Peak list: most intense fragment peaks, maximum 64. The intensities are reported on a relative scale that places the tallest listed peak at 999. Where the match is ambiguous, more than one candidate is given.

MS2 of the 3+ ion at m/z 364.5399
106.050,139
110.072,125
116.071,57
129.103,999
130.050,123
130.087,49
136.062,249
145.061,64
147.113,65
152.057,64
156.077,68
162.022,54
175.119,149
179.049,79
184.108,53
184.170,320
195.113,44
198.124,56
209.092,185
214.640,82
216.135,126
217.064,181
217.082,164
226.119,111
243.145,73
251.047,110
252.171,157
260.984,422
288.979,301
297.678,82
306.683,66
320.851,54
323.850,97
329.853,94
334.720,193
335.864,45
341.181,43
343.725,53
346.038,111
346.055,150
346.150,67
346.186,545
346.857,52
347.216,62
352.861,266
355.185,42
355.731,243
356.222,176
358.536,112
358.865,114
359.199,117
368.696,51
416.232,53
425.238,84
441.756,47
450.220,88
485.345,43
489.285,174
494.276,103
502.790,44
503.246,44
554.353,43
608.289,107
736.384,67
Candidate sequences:
  NKLKGTSKES, probability 99%
PTMs: none
Molecular formula: C45H82N14O17
Theoretical neutral mass: 1090.5982 Da
Matched intensity: 17%
Cleavages seen: 6 of 9
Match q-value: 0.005
From protein: Acyl-CoA-binding protein (Dbi, P31786)
Position in protein: 60-69
Species: Mus musculus
Identified fragments:
106.050,139 [y1]
110.072,125 [?]
116.071,57 [?]
129.103,999 [?]
130.050,123 [?]
130.087,49 [?]
136.062,249 [?]
145.061,64 [?]
147.113,65 [?]
152.057,64 [?]
156.077,68 [?]
162.022,54 [?]
175.119,149 [?]
179.049,79 [?]
184.108,53 [?]
184.170,320 [?]
195.113,44 [?]
198.124,56 [?]
209.092,185 [?]
214.640,82 [?]
216.135,126 [?]
217.064,181 [?]
217.082,164 [y2-H2O]
226.119,111 [b2-NH3]
243.145,73 [b2]
251.047,110 [?]
252.171,157 [?]
260.984,422 [?]
288.979,301 [?]
297.678,82 [?]
306.683,66 [?]
320.851,54 [?]
323.850,97 [?]
329.853,94 [?]
334.720,193 [?]
335.864,45 [?]
341.181,43 [?]
343.725,53 [?]
346.038,111 [?]
346.055,150 [?]
346.150,67 [?]
346.186,545 [?]
346.857,52 [?]
347.216,62 [?]
352.861,266 [?]
355.185,42 [?]
355.731,243 [?]
356.222,176 [?]
358.536,112 [prec-H2O 3+]
358.865,114 [prec-NH3 3+]
359.199,117 [prec-NH3 3+ 13C]
368.696,51 [y7 2+]
416.232,53 [y8-H2O 2+]
425.238,84 [y8 2+]
441.756,47 [?]
450.220,88 [y4]
485.345,43 [?]
489.285,174 [y9 2+]
494.276,103 [?]
502.790,44 [?]
503.246,44 [?]
554.353,43 [?]
608.289,107 [y6]
736.384,67 [y7]

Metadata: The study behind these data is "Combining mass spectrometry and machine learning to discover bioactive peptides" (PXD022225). Material from Mus musculus was analysed. The peptides went into the measurement without being digested by a protease. The data were collected using HCD fragmentation.